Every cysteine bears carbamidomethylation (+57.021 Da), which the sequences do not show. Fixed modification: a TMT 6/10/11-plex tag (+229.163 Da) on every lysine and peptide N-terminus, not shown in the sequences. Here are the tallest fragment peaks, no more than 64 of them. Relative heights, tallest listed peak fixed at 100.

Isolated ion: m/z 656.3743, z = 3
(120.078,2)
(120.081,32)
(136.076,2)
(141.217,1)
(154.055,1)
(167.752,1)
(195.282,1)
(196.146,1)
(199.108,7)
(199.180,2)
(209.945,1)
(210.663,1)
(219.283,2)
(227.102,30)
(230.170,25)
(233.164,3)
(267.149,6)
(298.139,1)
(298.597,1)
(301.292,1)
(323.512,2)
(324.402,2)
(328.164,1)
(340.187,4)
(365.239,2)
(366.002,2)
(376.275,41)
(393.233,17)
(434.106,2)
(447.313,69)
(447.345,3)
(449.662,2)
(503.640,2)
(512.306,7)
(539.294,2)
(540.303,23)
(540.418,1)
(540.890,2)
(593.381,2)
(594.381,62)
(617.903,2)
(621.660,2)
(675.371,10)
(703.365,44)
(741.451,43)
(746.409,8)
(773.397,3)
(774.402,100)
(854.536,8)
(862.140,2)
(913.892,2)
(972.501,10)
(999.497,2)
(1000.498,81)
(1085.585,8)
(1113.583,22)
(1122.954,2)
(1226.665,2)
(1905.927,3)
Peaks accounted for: y1 +K 376.28, y2 +A 447.31, y3 +F 594.38, y4 +F 741.45, y5 +L 854.54, b1 +Y 393.23, b2 +F 540.30, b3 +Y 703.37, b4 +A 774.40, b6 +PE 1000.50, b7 +L 1113.58, b8 +L 1226.67, a1 365.24, a2 512.31, a3 675.37, a4 746.41, a6 972.50, a7 1085.59, internal-PE-CO 199.11, internal-PE 227.10, internal-APE 298.14, internal-PEL 340.19, immonium F 120.08, immonium Y 136.08, whole tag 230.17
Call: YFYAPELLFFAK (99%)
Calculated mass: 1966.1010 Da | Intensity explained: 91% | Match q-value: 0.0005 | Neutral mass: 1966.101 Da

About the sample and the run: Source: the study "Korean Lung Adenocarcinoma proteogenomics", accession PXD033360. The sample derives from Homo sapiens. Conditions of this sample: material: lung tissue; clinical group: never-smoker lung adenocarcinoma without EGFR or ALK alteration; extract: tryptic peptides, high-pH reversed-phase fraction, global proteome; fraction: 11. Protease used: trypsin. Run on Q Exactive, fragmented with HCD.